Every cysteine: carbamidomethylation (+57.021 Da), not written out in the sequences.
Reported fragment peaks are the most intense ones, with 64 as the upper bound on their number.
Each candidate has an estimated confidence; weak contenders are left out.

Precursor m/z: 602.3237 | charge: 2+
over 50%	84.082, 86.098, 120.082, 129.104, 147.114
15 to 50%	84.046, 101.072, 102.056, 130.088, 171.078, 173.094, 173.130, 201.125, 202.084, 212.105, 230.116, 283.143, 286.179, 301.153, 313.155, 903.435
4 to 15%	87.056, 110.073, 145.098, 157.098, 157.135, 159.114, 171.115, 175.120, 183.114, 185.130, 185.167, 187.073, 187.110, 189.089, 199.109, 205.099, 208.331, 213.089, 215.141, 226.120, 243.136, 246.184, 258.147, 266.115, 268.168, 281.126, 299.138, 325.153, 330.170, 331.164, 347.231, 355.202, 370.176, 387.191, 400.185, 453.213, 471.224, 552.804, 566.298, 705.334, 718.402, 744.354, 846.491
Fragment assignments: 147.114 -> y1; 246.184 -> y2; 201.125 -> b2; 330.170 -> b3; 387.191 -> b4; 744.354 -> b7; 129.104 -> y1-H2O; 130.088 -> y1-NH3; 286.179 -> y5-H2O^2; 183.114 -> b2-H2O; 173.130 -> a2; 84.046 -> imm(E-H2O); 84.082 -> imm(K-NH3); 86.098 -> imm(L/I); 102.056 -> imm(E)
Top hit: SLEGN(+0.98)LETIVK
Assignment confidence: highly likely, 85%
Other possibilities: SLEGNLETIVK selected as M+1 - less likely, 15%
PTMs: deamidation on N5; Intensity explained: 43%; Bond coverage: 6 of 10; Observed mass: 1202.633 Da

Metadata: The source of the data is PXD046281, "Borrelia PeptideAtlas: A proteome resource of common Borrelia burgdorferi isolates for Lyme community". Sample origin: Borreliella burgdorferi. Recorded for this sample: strain: B31; time: stationary phase; method: Q Exactive.